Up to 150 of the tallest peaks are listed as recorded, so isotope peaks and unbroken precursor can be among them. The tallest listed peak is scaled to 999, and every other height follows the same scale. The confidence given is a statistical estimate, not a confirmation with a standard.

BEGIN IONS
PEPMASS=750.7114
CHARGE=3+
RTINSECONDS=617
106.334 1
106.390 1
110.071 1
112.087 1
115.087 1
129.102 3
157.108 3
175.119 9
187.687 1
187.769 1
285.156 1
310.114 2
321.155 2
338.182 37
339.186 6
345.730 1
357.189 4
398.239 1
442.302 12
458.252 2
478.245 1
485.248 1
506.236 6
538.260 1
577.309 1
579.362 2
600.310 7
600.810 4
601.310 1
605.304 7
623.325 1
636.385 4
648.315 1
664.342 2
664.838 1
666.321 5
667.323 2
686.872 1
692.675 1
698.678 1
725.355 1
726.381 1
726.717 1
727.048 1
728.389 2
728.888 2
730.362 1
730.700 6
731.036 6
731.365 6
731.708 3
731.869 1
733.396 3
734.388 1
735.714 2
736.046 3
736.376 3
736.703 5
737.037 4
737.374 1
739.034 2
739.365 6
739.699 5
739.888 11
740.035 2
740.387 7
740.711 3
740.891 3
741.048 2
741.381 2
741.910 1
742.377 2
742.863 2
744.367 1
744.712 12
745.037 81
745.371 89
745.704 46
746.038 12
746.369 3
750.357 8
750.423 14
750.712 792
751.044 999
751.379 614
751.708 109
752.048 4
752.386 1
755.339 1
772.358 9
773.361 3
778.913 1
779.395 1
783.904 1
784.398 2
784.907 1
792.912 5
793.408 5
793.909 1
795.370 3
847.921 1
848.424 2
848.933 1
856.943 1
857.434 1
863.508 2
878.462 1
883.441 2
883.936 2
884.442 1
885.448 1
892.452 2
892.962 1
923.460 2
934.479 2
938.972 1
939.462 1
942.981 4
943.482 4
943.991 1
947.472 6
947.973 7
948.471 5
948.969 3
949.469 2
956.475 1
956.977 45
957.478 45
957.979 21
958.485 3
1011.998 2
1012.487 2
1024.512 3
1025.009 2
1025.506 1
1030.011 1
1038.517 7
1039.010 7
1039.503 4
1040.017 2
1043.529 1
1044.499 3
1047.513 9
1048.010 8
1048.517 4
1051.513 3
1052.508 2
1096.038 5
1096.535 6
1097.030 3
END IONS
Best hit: RAEQASELASRQKEQAEYR (99%)
Modified residues: none
Explained intensity: 94%
Bonds covered: 17 of 18
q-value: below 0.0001
From protein: Uncharacterized protein (Amuc_1230, B2URH0)
Taxon: Akkermansia muciniphila
Measured neutral mass: 2249.112 Da
Peak assignments: 175.119 is y1 +R, 338.182 is y2 +Y, 538.260 is y4 +AE, 666.321 is y5 +Q, 795.370 is y6 +E, 923.460 is y7 +K, 1051.513 is y8 +Q, 739.888 is y12++, 847.921 is y14++ +SE, 883.441 is y15++ +A, 947.472 is y16++ +Q, 1011.998 is y17++ +E, 1047.513 is y18++ +A, 698.678 is y18+++, 357.189 is b3 +RAE, 485.248 is b4 +Q, 772.358 is b7 +ASE, 885.448 is b8 +L, 956.475 is b9 +A, 1043.529 is b10 +S, 600.310 is b11++ +R, 664.342 is b12++ +Q, 728.389 is b13++ +K, 792.912 is b14++ +E, 856.943 is b15++ +Q, 892.452 is b16++ +A, 956.977 is b17++ +E, 1038.517 is b18++ +Y, 157.108 is y1-H2O, 321.155 is y2-NH3, 648.315 is y5-H2O, 938.972 is y16-NH3++, 755.339 is b7-NH3, 939.462 is b9-NH3, 783.904 is b14-H2O++, 784.398 is b14-NH3++, 848.424 is b15-NH3++, 1030.011 is b18-NH3++, 744.367 is a7, 744.712 is prec-H2O+++, 745.037 is prec-NH3+++, 750.712 is prec+++, 112.087 is imm(R-NH3), 339.186 is y2 M+1, 600.810 is b11++ M+1, 601.310 is b11++ M+2, 664.838 is b12++ M+1, 667.323 is y5 M+1, 728.888 is b13++ M+1, 740.387 is y12++ M+1, 740.891 is y12++ M+2, 745.371 is prec-NH3+++ M+1, 745.704 is prec-NH3+++ M+2, 746.038 is prec-NH3+++ M+3, 751.044 is prec+++ M+1, 751.379 is prec+++ M+2, 751.708 is prec+++ M+3, 773.361 is b7 M+1, 784.907 is b14-NH3++ M+1, 793.408 is b14++ M+1, 793.909 is b14++ M+2, 883.936 is y15++ M+1, 884.442 is y15++ M+2, 947.973 is y16++ M+1, 948.471 is y16++ M+2, 948.969 is y16++ M+3, 957.478 is b17++ M+1, 957.979 is b17++ M+2, 958.485 is b17++ M+3, 1039.010 is b18++ M+1, 1039.503 is b18++ M+2, 1048.010 is y18++ M+1, 1048.517 is y18++ M+2, 1052.508 is y8 M+1

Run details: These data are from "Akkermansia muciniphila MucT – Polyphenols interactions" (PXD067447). Sample origin: Akkermansia muciniphila ATCC BAA-835. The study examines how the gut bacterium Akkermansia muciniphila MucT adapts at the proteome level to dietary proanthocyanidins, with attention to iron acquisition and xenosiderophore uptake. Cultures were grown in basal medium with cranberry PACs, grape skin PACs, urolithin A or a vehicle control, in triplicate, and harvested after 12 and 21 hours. Sample conditions: strain: MucT (ATCC BAA-835); material: cells; medium: basal medium; treatment: vehicle control; time: 21 h. Protein digestion was performed with trypsin. Note that the data were acquired on Orbitrap Exploris 480 with HCD fragmentation.